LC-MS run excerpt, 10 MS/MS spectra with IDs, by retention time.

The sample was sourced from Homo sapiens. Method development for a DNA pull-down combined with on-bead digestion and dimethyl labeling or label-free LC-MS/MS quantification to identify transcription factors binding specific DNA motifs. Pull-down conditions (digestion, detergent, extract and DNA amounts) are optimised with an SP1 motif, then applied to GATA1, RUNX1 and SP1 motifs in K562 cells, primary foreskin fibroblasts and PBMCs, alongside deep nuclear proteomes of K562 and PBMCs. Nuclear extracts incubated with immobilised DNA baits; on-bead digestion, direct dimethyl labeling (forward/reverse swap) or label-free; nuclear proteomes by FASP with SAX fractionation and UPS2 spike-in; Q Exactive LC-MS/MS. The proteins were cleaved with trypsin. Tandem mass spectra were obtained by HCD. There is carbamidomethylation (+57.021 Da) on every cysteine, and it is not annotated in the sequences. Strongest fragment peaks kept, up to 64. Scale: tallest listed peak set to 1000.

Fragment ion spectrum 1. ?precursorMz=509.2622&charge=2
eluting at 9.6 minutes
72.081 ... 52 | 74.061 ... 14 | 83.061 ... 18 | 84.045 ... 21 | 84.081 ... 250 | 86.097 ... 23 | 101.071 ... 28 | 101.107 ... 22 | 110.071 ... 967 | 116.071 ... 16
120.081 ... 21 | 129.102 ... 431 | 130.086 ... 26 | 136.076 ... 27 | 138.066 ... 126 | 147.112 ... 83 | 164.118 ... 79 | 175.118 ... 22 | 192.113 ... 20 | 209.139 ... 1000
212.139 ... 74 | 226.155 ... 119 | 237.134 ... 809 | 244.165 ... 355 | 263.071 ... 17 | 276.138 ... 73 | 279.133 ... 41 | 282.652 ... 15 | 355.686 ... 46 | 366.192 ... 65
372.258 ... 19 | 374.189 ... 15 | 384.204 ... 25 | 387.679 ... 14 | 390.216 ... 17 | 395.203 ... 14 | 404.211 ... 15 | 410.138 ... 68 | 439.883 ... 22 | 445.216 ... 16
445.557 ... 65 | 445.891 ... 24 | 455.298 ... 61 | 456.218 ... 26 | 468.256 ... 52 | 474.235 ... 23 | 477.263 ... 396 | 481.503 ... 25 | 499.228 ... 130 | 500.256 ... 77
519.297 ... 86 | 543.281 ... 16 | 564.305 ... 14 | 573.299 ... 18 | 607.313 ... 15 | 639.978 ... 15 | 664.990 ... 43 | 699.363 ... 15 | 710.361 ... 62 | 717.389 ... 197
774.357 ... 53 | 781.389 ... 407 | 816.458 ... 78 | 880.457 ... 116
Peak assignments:
- imm(V), 72.081
- imm(K-NH3), 84.081
- imm(K), 101.107
- imm(H), 110.071
- imm(F), 120.081
- y1-H2O, 129.102
- y1-NH3, 130.086
- y1, 147.112
- a2, 209.139
- y2-H2O, 226.155
- b2, 237.134
- y2, 244.165
- int DM[+15.9949], 263.071
- int M[+15.9949]K, 276.138
- b3-H2O, 366.192
- y3, 372.258
- b3, 384.204
- b6++, 387.679
- int FDM[+15.9949], 410.138
- y4-CH4SO, 455.298
- p-CH4SO++, 477.263
- b4, 499.228
- p-H2O++, 500.256
- y4, 519.297
- b6-CH4SO, 710.361
- y6-CH4SO, 717.389
- b6, 774.357
- y6, 781.389
- y7-CH4SO, 816.458
- y7, 880.457
Peptide call: HVFDM[+15.9949]KPK
Conf.: confident, 99%
Close rivals: n/a
Molecular formula: C46H72N12O12S
Theoretical neutral mass: 1016.5113 Da
Residues the ladder does not order: none

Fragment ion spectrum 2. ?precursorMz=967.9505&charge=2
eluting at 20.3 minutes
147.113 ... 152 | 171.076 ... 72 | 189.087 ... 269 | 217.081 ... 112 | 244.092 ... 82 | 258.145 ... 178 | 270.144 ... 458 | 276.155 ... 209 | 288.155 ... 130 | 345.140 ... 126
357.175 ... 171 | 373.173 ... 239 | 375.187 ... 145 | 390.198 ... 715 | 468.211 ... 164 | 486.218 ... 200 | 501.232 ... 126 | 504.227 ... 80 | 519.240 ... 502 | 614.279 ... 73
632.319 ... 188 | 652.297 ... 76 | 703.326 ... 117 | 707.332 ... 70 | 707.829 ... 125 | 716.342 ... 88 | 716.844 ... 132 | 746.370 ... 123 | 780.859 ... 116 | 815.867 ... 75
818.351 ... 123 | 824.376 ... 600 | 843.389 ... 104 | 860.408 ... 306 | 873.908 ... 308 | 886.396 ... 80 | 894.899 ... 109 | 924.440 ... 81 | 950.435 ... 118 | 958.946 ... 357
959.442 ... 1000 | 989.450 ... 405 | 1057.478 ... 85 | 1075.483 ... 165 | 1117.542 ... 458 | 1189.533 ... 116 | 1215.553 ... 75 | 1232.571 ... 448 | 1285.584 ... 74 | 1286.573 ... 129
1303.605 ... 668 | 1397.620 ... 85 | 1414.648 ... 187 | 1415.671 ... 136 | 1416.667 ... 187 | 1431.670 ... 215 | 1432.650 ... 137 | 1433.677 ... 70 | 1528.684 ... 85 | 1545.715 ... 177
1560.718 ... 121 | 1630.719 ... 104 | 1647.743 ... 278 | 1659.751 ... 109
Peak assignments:
- y1, 147.113
- b2-H2O, 171.076
- b2, 189.087
- int SE, 217.081
- int EN, 244.092
- y2-H2O, 258.145
- b3-H2O, 270.144
- y2, 276.155
- b3, 288.155
- int SEQ, 345.140
- b4-H2O, 357.175
- y3-NH3, 373.173
- b4, 375.187
- y3, 390.198
- b5-H2O, 486.218
- y4-H2O, 501.232
- b5, 504.227
- y4, 519.240
- b6-H2O, 614.279
- y5, 632.319
- b12++, 652.297
- b7, 703.326
- y12-H2O++, 707.332
- y12-NH3++, 707.829
- y12++, 716.342
- y12++ 13C, 716.844
- y6, 746.370
- y13++, 780.859
- y14-NH3++, 815.867
- b8, 818.351
- y14++, 824.376
- y7-NH3, 843.389
- y7, 860.408
- y15++, 873.908
- b16-NH3++, 886.396
- b16++, 894.899
- y16++, 924.440
- p-H2O++, 958.946
- p-NH3++, 959.442
- y8, 989.450
- b10-H2O, 1057.478
- b10, 1075.483
- y9, 1117.542
- b11, 1189.533
- y10-NH3, 1215.553
- y10, 1232.571
- y11, 1303.605
- y12-NH3, 1414.648
- b13, 1416.667
- y12, 1431.670
- b14-NH3, 1528.684
- b14, 1545.715
- y13, 1560.718
- y14-NH3, 1630.719
- y14, 1647.743
- b15, 1659.751
Peptide call: STVSEQADKENNLENEK
Conf.: confident, 99%
Close rivals: n/a
Molecular formula: C77H127N23O35
Theoretical neutral mass: 1933.8865 Da
Residues the ladder does not order: none

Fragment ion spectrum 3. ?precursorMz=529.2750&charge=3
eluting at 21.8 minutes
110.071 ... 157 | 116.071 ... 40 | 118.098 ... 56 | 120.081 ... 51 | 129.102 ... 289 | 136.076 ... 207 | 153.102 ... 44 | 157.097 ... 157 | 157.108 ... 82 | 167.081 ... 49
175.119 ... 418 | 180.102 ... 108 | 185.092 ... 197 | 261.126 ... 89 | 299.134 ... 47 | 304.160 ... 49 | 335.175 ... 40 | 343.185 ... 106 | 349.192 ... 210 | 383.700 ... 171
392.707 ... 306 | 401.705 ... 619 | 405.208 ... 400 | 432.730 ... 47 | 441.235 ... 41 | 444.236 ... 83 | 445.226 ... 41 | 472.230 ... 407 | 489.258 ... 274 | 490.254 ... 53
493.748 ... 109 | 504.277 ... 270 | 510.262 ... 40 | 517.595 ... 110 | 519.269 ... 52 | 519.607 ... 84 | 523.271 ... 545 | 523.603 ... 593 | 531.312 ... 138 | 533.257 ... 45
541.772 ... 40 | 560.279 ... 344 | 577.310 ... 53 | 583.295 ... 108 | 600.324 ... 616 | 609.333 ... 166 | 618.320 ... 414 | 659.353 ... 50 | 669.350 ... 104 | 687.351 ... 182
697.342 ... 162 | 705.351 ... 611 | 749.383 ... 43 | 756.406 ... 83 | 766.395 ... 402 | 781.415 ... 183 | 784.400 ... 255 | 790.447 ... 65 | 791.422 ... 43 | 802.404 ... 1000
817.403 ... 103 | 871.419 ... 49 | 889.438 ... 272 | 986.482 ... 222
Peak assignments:
- int PS-CO, 157.097
- y1-H2O, 157.108
- int PS-H2O, 167.081
- y1, 175.119
- int PS, 185.092
- int PSN, 299.134
- y2, 304.160
- b2, 343.185
- b5++, 349.192
- b6-H2O++, 383.700
- b6++, 392.707
- y7++, 401.705
- y3, 405.208
- b7++, 441.235
- a3, 444.236
- y8++, 445.226
- b3, 472.230
- y9++, 493.748
- y4, 504.277
- p-H2O+++, 523.271
- p-NH3+++, 523.603
- b9-NH3++, 533.257
- b9++, 541.772
- b4-NH3, 583.295
- b4, 600.324
- y5, 618.320
- b12-H2O++, 697.342
- y6, 705.351
- b6-H2O, 766.395
- y7, 802.404
- y8-H2O, 871.419
- y8, 889.438
- y9, 986.482
Peptide call: RWEKPSPSNVTER
Conf.: confident, 99%
Close rivals: n/a
Molecular formula: C68H108N22O22
Theoretical neutral mass: 1584.8009 Da
Residues the ladder does not order: R1-W2

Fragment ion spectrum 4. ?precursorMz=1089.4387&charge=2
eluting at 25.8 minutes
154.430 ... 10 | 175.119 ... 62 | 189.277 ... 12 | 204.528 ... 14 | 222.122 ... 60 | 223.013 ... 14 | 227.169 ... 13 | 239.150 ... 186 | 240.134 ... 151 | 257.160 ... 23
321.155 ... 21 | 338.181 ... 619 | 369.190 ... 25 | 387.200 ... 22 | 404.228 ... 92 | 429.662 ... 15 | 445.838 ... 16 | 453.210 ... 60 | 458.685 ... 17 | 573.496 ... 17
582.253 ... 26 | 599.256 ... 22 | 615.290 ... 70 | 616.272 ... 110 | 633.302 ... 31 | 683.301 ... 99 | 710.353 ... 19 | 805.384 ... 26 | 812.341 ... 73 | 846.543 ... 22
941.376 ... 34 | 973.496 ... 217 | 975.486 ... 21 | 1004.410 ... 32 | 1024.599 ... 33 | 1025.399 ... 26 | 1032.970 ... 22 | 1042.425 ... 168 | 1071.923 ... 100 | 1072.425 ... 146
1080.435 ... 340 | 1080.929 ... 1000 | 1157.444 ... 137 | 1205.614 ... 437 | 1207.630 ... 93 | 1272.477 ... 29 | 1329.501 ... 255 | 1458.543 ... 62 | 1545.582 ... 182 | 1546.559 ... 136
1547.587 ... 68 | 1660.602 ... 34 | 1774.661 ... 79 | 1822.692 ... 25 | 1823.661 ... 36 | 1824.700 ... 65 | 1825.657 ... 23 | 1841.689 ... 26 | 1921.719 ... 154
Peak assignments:
- y1, 175.119
- b2-H2O, 239.150
- b2-NH3, 240.134
- b2, 257.160
- y2-NH3, 321.155
- y2, 338.181
- b3-NH3, 387.200
- b3, 404.228
- y3, 453.210
- y4, 582.253
- b5-H2O, 615.290
- b5-NH3, 616.272
- b5, 633.302
- y5, 683.301
- y6, 812.341
- y7, 941.376
- b9-NH3, 1004.410
- y17++, 1025.399
- y8, 1042.425
- p-H2O++, 1080.435
- p-NH3++, 1080.929
- y9, 1157.444
- y10, 1272.477
- y11, 1329.501
- y12, 1458.543
- y13, 1545.582
- y14, 1660.602
- y15, 1774.661
- b16-H2O, 1822.692
- b16-NH3, 1823.661
- y16, 1921.719
Peptide call: QKFNDSEGDDTEETEDYR
Conf.: confident, 99%
Close rivals: n/a
Molecular formula: C88H128N24O41
Theoretical neutral mass: 2176.8669 Da
Residues the ladder does not order: none

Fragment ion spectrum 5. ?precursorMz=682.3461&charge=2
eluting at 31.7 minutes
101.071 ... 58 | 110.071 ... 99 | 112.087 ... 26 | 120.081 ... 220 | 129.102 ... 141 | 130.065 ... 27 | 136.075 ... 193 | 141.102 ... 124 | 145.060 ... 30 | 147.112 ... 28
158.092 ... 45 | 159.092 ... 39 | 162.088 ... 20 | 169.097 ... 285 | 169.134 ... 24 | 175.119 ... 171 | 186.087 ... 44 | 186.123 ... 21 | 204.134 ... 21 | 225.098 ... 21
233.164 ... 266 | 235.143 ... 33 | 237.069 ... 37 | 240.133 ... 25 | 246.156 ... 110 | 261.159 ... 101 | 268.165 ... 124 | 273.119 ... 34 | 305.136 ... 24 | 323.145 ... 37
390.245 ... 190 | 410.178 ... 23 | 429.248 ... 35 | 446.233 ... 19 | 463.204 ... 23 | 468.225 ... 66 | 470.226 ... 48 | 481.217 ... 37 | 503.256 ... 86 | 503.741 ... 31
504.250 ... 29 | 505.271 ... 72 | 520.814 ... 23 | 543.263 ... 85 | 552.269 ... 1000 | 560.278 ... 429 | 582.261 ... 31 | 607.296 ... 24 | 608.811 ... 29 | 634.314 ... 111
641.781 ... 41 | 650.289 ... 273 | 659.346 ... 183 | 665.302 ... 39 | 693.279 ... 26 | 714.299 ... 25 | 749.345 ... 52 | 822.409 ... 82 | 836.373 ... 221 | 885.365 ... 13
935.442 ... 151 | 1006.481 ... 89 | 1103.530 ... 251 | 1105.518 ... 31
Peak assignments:
- imm(R-NH3), 112.087
- imm(F), 120.081
- int PA-CO, 141.102
- y1-NH3, 158.092
- int PA, 169.097
- y1, 175.119
- a2, 233.164
- b2, 261.159
- int PAV, 268.165
- y3, 390.245
- y7-NH3++, 410.178
- b4, 429.248
- y8++, 468.225
- int PAVSD, 470.226
- y9++, 503.741
- y4, 505.271
- y10-H2O++, 543.263
- y10++, 552.269
- y11++, 608.811
- y5, 634.314
- y6, 749.345
- y7, 836.373
- y8, 935.442
- y9, 1006.481
- y10, 1103.530
Peptide call: FLPAVSDEN[+0.9840]SKR
Conf.: confident, 99%
Close rivals: n/a
Molecular formula: C59H94N16O21
Theoretical neutral mass: 1362.6779 Da
Residues the ladder does not order: S10-K11

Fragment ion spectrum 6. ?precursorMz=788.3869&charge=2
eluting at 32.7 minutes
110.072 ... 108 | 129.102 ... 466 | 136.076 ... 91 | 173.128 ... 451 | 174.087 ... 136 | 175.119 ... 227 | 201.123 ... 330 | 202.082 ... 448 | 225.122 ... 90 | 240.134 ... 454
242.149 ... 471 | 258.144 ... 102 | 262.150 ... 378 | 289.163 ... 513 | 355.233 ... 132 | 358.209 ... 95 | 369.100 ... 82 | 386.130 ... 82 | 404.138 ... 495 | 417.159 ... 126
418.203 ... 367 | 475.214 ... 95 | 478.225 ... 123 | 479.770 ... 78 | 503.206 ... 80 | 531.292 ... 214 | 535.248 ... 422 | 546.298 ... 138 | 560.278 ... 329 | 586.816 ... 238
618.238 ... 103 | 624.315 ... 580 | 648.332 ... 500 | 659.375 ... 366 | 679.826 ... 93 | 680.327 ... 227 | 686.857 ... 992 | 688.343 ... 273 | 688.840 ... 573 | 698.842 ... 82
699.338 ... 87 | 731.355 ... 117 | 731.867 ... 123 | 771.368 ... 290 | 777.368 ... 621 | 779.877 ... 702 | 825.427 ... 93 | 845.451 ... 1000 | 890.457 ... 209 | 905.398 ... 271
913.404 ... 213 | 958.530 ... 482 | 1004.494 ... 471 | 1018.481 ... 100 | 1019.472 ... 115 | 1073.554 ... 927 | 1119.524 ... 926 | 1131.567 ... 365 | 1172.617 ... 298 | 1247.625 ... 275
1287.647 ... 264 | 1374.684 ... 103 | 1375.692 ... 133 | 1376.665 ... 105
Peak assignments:
- a2, 174.087
- y1, 175.119
- b2, 202.082
- y2, 289.163
- b4-H2O, 386.130
- b4, 404.138
- int SDVD, 417.159
- y3, 418.203
- a5, 475.214
- y8++, 479.770
- b5, 503.206
- y4, 531.292
- y10++, 586.816
- b6, 618.238
- y5, 659.375
- y13++, 731.355
- p-NH3++, 779.877
- y7, 845.451
- y8, 958.530
- y9, 1073.554
- y10, 1172.617
- y11, 1287.647
- y12, 1374.684
- y12 13C, 1375.692
Peptide call: NSSDVDIGEKIENR
Conf.: confident, 99%
Close rivals: n/a
Molecular formula: C63H106N20O27
Theoretical neutral mass: 1574.7536 Da
Residues the ladder does not order: G8-E9

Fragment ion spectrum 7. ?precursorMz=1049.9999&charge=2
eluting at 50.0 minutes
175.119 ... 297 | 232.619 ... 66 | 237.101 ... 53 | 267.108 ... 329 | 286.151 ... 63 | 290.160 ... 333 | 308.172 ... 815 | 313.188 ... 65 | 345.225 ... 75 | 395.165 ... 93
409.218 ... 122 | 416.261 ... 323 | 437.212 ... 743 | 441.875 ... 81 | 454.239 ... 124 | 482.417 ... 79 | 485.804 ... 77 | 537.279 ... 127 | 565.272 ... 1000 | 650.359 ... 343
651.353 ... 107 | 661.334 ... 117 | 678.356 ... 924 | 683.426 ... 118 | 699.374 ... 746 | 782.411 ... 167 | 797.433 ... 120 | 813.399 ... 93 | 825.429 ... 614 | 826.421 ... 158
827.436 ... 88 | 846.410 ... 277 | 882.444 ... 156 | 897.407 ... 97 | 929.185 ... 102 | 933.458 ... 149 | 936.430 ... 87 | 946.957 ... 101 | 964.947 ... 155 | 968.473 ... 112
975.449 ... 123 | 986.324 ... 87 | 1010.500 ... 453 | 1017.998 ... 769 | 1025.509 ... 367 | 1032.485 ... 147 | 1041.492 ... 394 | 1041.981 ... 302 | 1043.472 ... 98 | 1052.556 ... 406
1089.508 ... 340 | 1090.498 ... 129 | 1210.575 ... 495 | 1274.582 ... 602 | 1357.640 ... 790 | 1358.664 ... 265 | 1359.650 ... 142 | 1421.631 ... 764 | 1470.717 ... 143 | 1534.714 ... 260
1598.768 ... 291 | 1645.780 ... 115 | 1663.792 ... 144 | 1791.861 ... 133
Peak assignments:
- y1, 175.119
- int HE, 267.108
- b3-H2O, 290.160
- b3, 308.172
- y3, 345.225
- int HEQ, 395.165
- a4, 409.218
- y4, 416.261
- b4, 437.212
- a5, 537.279
- b5, 565.272
- a6, 650.359
- b6-NH3, 661.334
- b6, 678.356
- y7, 699.374
- y8-CH4SO, 782.411
- a7, 797.433
- b7, 825.429
- y8, 846.410
- b8, 882.444
- y18++, 964.947
- y10-CH4SO, 968.473
- y9, 975.449
- b9, 1010.500
- p-CH4SO++, 1017.998
- y10, 1032.485
- p-NH3++, 1041.492
- y11, 1089.508
- y13-CH4SO, 1210.575
- y13, 1274.582
- y14-CH4SO, 1357.640
- y14, 1421.631
- y15, 1534.714
- y16-NH3, 1645.780
- y17, 1791.861
Peptide call: GLHEQIFGQGGEM[+15.9949]PGEAAVR
Conf.: confident, 99%
Close rivals: n/a
Molecular formula: C89H139N27O30S
Theoretical neutral mass: 2097.9902 Da
Residues the ladder does not order: G1-L2, P14-E16, A18-V19

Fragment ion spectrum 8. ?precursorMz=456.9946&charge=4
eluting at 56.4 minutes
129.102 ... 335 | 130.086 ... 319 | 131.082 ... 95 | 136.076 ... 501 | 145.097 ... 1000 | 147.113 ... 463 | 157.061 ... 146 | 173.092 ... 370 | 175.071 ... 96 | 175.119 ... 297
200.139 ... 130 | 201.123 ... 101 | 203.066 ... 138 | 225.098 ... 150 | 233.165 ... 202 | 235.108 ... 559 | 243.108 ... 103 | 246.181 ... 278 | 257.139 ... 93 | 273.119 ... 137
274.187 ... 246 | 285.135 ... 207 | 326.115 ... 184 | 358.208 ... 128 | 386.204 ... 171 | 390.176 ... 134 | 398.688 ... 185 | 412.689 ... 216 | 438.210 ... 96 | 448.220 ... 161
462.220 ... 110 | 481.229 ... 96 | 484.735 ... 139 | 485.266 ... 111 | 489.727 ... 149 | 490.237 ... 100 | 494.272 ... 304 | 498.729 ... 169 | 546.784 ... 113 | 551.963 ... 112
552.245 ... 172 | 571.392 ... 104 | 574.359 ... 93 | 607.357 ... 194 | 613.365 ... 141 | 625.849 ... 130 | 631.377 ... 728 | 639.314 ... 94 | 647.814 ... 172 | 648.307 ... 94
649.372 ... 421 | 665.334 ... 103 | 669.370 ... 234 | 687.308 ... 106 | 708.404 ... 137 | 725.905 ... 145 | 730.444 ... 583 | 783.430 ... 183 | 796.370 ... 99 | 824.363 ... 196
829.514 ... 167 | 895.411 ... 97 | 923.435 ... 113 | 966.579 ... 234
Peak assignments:
- y1-H2O, 129.102
- y1-NH3, 130.086
- a2, 145.097
- y1, 147.113
- b2, 173.092
- int SD-CO, 175.071
- int LS, 201.123
- int SD, 203.066
- int SH, 225.098
- y2, 246.181
- int HF-CO, 257.139
- int GTN, 273.119
- int HF, 285.135
- int GTNI, 386.204
- b9-H2O++, 489.727
- b9++, 498.729
- y5, 574.359
- y6-H2O, 613.365
- y11++, 625.849
- y6, 631.377
- y12++, 669.370
- y13++, 725.905
- y7, 730.444
- y14++, 783.430
- y8, 829.514
- y9, 966.579
Peptide call: TASDLSHFHVVGTNIVK
Conf.: confident, 99%
Close rivals: n/a
Molecular formula: C81H129N23O25
Theoretical neutral mass: 1823.9530 Da
Residues the ladder does not order: T1-A2, H7-F8, T13-I15

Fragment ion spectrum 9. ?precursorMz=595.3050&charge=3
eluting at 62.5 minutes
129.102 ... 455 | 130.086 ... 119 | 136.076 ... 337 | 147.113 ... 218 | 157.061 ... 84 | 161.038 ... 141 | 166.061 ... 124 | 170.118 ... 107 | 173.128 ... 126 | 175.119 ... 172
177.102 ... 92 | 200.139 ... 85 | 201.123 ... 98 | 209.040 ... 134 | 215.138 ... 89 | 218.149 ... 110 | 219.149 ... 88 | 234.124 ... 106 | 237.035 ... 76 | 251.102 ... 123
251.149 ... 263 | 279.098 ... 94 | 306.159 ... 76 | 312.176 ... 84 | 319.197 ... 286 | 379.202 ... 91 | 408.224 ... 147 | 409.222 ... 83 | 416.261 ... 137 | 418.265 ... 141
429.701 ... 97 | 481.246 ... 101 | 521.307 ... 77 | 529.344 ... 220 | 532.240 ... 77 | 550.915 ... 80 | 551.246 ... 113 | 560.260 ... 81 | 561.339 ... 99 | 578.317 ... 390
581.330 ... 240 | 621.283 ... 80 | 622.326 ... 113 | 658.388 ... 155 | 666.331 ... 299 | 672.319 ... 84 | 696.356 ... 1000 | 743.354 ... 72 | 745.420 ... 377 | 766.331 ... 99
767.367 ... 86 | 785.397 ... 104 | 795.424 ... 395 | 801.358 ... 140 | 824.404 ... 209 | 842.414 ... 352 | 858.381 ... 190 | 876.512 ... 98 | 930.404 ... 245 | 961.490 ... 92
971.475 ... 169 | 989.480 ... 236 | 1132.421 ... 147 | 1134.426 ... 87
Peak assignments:
- y1-H2O, 129.102
- y1-NH3, 130.086
- imm(Y), 136.076
- y1, 147.113
- a3, 200.139
- y2-NH3, 201.123
- y2, 218.149
- y3, 319.197
- y4, 418.265
- y5, 581.330
- b7, 622.326
- y6, 696.356
- b8, 785.397
- y7, 795.424
- b9-H2O, 824.404
- b9, 842.414
- a10, 961.490
- b10-H2O, 971.475
- b10, 989.480
Peptide call: VAGHSLGYGFVN[+0.9840]YVTAK
Conf.: confident, 99%
Close rivals: n/a
Molecular formula: C83H122N20O24
Theoretical neutral mass: 1782.8941 Da
Residues the ladder does not order: V1-G7

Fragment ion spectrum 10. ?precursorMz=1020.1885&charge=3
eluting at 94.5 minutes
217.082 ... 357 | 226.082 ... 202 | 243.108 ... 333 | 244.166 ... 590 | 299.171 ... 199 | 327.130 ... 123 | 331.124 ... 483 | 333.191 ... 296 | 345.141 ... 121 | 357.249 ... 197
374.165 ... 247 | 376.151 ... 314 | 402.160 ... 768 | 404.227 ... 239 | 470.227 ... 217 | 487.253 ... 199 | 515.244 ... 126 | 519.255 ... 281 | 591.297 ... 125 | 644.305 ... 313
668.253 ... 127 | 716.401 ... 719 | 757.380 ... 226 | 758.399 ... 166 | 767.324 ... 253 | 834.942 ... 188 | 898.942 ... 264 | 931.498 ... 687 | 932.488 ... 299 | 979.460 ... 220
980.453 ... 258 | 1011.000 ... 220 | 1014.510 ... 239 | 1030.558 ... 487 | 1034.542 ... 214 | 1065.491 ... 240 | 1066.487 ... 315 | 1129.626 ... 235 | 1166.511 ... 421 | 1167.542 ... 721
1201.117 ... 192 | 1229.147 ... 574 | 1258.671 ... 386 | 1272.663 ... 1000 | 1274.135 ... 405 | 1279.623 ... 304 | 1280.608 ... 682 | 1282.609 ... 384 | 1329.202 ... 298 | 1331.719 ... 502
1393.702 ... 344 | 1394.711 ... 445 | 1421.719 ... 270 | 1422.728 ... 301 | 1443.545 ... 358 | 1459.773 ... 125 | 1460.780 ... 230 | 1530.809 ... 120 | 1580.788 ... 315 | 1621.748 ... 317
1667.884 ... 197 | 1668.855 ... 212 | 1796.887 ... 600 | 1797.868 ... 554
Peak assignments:
- b2, 217.082
- int GGQ, 243.108
- y2, 244.166
- int NAL, 299.171
- b3, 331.124
- y3, 357.249
- a4, 374.165
- b4, 402.160
- a5, 487.253
- b5, 515.244
- p-NH3+++, 1014.510
- y9, 1034.542
- y24++, 1229.147
- y25++, 1272.663
- y26++, 1329.202
- y12, 1331.719
- y28++, 1421.719
- y14, 1459.773
- y15, 1530.809
- y16, 1667.884
Peptide call: SENALSGGQSSLFIHAGAPTVSSENFILPK
Conf.: probable, 90%
Close rivals: n/a
Molecular formula: C135H212N36O45
Theoretical neutral mass: 3057.5407 Da
Residues the ladder does not order: S1-E2, G7-I14, G17-A18, P19-V21, S22-I27, P29-K30